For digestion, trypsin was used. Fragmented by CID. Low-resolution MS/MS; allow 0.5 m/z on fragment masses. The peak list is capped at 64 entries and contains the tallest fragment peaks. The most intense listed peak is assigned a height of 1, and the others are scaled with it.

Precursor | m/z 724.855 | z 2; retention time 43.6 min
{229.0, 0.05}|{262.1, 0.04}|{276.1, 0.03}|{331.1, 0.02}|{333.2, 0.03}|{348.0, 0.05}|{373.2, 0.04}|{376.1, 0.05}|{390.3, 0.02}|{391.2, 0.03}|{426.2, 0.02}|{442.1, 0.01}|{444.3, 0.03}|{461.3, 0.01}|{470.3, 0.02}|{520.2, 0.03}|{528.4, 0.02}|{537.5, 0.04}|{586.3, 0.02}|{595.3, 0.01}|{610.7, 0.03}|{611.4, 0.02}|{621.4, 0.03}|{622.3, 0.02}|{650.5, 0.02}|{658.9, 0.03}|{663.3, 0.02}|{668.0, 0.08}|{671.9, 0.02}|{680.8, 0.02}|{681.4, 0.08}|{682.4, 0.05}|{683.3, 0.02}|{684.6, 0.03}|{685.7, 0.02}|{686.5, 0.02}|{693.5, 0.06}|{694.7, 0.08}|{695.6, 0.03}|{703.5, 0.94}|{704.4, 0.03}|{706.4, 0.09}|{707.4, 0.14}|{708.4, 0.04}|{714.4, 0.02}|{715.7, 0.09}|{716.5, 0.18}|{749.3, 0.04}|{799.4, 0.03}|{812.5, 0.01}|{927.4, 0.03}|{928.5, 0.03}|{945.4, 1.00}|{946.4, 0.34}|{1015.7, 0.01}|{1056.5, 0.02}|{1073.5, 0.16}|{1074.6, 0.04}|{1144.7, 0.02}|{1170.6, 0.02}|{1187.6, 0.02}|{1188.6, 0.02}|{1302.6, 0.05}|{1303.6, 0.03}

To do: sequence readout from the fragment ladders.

The precursor's neutral mass is 1447.695 Da, given m/z 724.855 and charge 2+.

y ladder from the C-terminus, baseline water + proton = 19.018:
y2 262.1: +243.1 = a mass that would fit D + K/Q, or E + N, or G + W, or R + S
y3 391.2: +129.1 = E
y4 520.2: +129.0 = E
y5 621.4: +101.2 = T
y6 749.3: +127.9 = K/Q
y8 945.4: +196.1 = a mass that would fit P + V
y9 1073.5: +128.1 = K/Q
Final y -> MH+: 375.2 = residues left unassigned

Reading the b ions from the N-terminus, with a proton (1.007) as the start:
b2 229.0: +228.0 = a mass that would fit D + L/I, or E + V, or M + P, or N + N
b3 376.1: +147.1 = F
b? 1187.6: +811.5 = residues left unassigned
b? 1302.6: +115.0 = D
MH+ less water exceeds the last b ion by 128.1, corresponding to K/Q

The steps fix <228.0>F(K/Q)<196.1>(K/Q)TEED(K/Q), where a mass stands for residues that they leave open.

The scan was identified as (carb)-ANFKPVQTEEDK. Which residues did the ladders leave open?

- (carb)-AN: calculated 228.086, observed 228.0
- PV: calculated 196.121, observed 196.1
Peptide mass: 1447.694 Da (calculated).

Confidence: 90%
Fragment assignments: [(229.0, "b2"), (262.1, "y2"), (373.2, "y3-18"), (376.1, "b3"), (391.2, "y3"), (520.2, "y4"), (537.5, "y9^2"), (621.4, "y5"), (622.3, "y5+i"), (668.0, "y11^2"), (715.7, "precursor-18^2"), (749.3, "y6"), (927.4, "y8-18"), (928.5, "y8-17"), (945.4, "y8"), (946.4, "y8+i"), (1073.5, "y9"), (1074.6, "y9+i"), (1170.6, "b10-17"), (1187.6, "b10"), (1188.6, "b10+i"), (1302.6, "b11"), (1303.6, "b11+i")]